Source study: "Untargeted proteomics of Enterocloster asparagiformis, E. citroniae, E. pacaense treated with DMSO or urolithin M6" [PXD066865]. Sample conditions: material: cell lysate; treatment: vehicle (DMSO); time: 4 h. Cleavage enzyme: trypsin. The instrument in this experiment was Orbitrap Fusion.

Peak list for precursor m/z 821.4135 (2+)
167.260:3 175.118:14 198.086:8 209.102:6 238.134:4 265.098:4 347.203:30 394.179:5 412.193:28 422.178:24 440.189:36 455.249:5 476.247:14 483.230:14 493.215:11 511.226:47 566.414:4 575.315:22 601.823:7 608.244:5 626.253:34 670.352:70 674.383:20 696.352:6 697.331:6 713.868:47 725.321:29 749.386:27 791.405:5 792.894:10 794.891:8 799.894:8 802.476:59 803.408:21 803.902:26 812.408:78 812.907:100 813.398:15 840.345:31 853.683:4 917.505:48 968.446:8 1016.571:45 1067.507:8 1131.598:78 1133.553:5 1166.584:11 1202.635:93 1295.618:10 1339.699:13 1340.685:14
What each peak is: {"175.118": "y1", "198.086": "b3-H2O", "209.102": "int(HA)", "347.203": "y3", "412.193": "a5", "422.178": "b5-H2O", "440.189": "b5", "476.247": "y4", "483.230": "a6", "493.215": "b6-H2O", "511.226": "b6", "575.315": "y5", "601.823": "y11 2+", "608.244": "b7-H2O", "626.253": "b7", "670.352": "y12 2+", "674.383": "y6", "697.331": "a8", "713.868": "y13 2+", "725.321": "b8", "749.386": "y14 2+", "792.894": "y15 2+", "802.476": "y7", "812.408": "p-H2O 2+", "812.907": "p-NH3 2+", "840.345": "b9", "917.505": "y8", "968.446": "b10", "1016.571": "y9", "1067.507": "b11", "1131.598": "y10", "1166.584": "b12", "1202.635": "y11", "1295.618": "b13", "1339.699": "y12"}
Putative IDs: {"GSASHADVDKVVEATR": "99%"}
Calculated mass: 1640.8118 Da
Backbone bonds with an ion: 14 of 15
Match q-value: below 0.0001
Order not shown by the fragments: A14-T15